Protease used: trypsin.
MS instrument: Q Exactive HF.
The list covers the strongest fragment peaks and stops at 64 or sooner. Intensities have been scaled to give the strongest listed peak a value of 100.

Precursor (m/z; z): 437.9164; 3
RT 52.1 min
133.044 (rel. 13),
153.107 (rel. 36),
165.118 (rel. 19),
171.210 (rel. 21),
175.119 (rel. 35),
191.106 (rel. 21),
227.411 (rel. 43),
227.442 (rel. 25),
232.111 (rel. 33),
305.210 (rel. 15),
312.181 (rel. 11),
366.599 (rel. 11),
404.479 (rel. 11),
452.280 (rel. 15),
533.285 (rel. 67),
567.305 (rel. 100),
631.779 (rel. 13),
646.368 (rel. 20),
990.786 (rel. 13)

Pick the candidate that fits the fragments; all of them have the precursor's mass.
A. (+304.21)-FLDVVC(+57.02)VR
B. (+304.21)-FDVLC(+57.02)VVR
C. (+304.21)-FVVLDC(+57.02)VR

Option B. Compare the matched b and y ions: 3 for A, 5 for B and 2 for C.

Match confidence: 99%
Labelled peaks:
133.044	C(cam) immonium
175.119	y1
305.210	whole tag
452.280	b1
533.285	y4
567.305	b2
646.368	y5